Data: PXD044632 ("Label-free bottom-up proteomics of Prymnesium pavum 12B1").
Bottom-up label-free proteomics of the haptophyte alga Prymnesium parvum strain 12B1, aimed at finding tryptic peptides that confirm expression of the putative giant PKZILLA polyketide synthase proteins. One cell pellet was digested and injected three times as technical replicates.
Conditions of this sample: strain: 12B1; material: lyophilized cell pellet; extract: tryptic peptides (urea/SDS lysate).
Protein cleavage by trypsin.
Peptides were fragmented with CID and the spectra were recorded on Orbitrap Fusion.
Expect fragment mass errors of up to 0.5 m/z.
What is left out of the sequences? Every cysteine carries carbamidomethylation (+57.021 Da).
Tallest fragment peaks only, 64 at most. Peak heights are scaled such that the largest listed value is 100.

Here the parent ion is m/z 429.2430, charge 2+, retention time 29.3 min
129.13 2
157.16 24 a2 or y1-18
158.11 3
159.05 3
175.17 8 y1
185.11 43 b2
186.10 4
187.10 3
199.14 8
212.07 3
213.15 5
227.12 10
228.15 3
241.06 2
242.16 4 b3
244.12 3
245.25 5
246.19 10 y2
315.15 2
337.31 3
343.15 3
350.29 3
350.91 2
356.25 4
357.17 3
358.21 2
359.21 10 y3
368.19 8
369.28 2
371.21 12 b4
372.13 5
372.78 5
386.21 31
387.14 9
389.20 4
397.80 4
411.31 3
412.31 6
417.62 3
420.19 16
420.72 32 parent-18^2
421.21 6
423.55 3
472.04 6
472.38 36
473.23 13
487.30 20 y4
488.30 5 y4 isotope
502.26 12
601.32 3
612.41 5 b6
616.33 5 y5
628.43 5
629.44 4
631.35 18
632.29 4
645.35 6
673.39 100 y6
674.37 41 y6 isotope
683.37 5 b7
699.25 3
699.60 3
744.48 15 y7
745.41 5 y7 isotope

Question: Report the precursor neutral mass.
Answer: Applying (m/z − 1.00728) × 2 yields 856.471 Da.

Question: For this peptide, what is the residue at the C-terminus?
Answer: R, arginine.

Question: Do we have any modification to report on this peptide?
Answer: No, nothing to report.

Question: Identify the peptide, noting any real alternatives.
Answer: LAGEQLAR [firm]

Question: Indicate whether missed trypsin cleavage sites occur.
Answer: Zero.

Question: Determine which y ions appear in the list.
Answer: y1, y2, y3, y4, y5, y6 and y7.

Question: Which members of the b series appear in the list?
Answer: b2, b3, b4, b6 and b7.

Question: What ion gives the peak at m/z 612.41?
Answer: That's b6 at m/z 612.41, in other words the first 6 residues (LAGEQL), charge 1+.